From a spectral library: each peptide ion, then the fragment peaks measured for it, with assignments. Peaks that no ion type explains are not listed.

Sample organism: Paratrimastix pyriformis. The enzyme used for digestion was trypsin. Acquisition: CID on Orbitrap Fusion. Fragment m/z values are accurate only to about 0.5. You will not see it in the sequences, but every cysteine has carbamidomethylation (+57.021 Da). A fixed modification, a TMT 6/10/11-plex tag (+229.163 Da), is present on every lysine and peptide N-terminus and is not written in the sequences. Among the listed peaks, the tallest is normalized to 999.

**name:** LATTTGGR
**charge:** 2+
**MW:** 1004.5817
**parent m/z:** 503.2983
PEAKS
158.1  125 [y1-NH3]
175.1  116 [y1]
215.1  62 [y2-NH3]
272.2  156 [y3-NH3]
315.3  178 [a1]
343.4  406 [b1]
373.2  80 [y4-NH3]
386.4  52 [a2]
414.4  256 [b2]
487.4  145 [a3]
494.3  999 [parent-H2O++]
497.3  65 [b3-H2O]
515.3  131 [b3]
574.3  42 [y6-H2O]
592.3  273 [y6]
616.3  179 [b4]
617.1  28 [b4 isotope]
645.3  35 [y7-H2O]
646.3  41 [y7-NH3]
663.3  819 [y7]
699.4  76 [b5-H2O]
717.5  310 [b5]
756.4  38 [b6-H2O]
774.4  186 [b6]
831.5  310 [b7]
832.5  26 [b7 isotope]
Estimated confidence: near certain

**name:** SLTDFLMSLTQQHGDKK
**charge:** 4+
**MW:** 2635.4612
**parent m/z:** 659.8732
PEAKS
367.3  143 [y2++]
376.3  72 [y1]
377.2  26 [y1 isotope]
453.5  568 [y4++]
467.4  173 [y8+++]
519.4  100 [b7++]
521.9  638 [y5++]
531.3  22 [b3]
534.0  218 [y10+++]
553.8  146 [b8-H2O++]
563.0  83 [b8++]
571.8  90 [y11-H2O+++]
585.9  306 [y6++]
646.3  269 [b4]
649.8  340 [y7++]
691.6  90 [y8-H2O++]
700.4  999 [y8++]
733.6  111 [y2]
757.0  295 [y9++]
793.4  534 [b5]
794.4  149 [b5 isotope]
798.0  34 [b12++]
800.7  811 [y10++]
866.2  617 [y11++]
906.5  486 [b6]
907.6  197 [b6 isotope]
952.6  62 [b15++]
1037.6  132 [b7]
1038.5  50 [b7 isotope]
1106.6  92 [b8-H2O]
1107.7  51 [b8-H2O isotope]
1124.6  69 [b8]
1125.7  30 [b8 isotope]
1219.7  27 [b9-H2O]
1220.6  19 [b9-H2O isotope]
1237.8  21 [b9]
1594.9  20 [b12]
Estimated confidence: near certain

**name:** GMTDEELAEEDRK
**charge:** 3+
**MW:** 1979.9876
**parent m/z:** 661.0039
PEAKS
266.9  100 [y2++]
376.3  106 [y1]
377.2  34 [y1 isotope]
389.0  91 [y4++]
532.2  47 [y2]
545.4  145 [y7++]
609.6  91 [y8++]
629.2  999 [y3-H2O]
630.2  139 [y3-H2O isotope]
634.3  183 [b4]
635.2  71 [b4 isotope]
654.9  136 [parent-H2O+++]
674.4  148 [y9++]
776.4  32 [y4]
782.5  34 [y11++]
892.3  116 [b6]
893.3  49 [b6 isotope]
976.5  25 [y6]
1005.5  28 [b7]
1449.7  37 [b11]
Estimated confidence: near certain

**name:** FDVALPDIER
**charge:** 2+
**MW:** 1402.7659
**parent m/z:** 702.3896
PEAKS
349.3  46 [a1]
377.3  110 [b1]
400.1  30 [y3-NH3]
417.2  826 [y3]
418.2  48 [y3 isotope]
492.2  861 [b2]
493.2  47 [b2 isotope]
563.3  29 [a3]
591.3  217 [b3]
592.4  10 [b3 isotope]
612.3  109 [y5-NH3]
629.2  222 [y5]
630.4  33 [y5 isotope]
662.3  400 [b4]
693.3  94 [parent-H2O++]
742.4  100 [y6]
747.4  61 [a5]
775.4  801 [b5]
776.6  35 [b5 isotope]
813.5  265 [y7]
912.6  802 [y8]
987.5  999 [b7]
1027.7  279 [y9]
1100.6  67 [b8]
1229.8  187 [b9]
1230.7  15 [b9 isotope]
Estimated confidence: near certain